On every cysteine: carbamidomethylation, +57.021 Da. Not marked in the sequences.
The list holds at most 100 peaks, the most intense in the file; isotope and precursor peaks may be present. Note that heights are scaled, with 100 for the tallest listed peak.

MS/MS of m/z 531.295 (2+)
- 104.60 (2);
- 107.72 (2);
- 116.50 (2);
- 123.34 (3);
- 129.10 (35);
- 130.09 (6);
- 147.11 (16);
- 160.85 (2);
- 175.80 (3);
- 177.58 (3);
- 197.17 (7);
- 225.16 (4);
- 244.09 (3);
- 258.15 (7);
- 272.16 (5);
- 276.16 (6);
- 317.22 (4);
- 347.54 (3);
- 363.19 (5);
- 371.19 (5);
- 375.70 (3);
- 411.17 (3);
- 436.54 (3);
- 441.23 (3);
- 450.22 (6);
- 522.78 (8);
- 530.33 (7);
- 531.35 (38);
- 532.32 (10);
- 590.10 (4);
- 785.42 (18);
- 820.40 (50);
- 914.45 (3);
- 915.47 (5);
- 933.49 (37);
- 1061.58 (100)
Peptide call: KLGAEISSEK
Probability correct: 0.99
Other possibilities: -
Modified residues: none
Molecular formula: C45H80N12O17
Monoisotopic mass: 1060.5764 Da
Backbone bonds with an ion: 6 of 9
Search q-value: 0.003
Protein: Eukaryotic translation initiation factor 3 subunit M (eIF3m, Q7JVI3)
Position in protein: 25-34
Species: Drosophila melanogaster
Observed mass: 1060.575 Da
Annotated peaks: y1 (147.11) | y2 (276.16) | y3 (363.19) | y4 (450.22) | y8 (820.40) | y9 (933.49) | y1-H2O (129.10) | y1-NH3 (130.09) | y2-H2O (258.15) | b2-NH3 (225.16) | p-NH3++ (522.78) | p (1061.58) | int LGAE (371.19)

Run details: Sample species: Drosophila melanogaster. Conditions of this sample: strain: S2 cell line; material: cells; extract: anti-HA immunoprecipitate, in-gel digest. Cleaved with trypsin. Which instrument? Orbitrap Fusion Lumos. Fragment peaks have been charge-reduced to 1+ wherever their charge could be determined.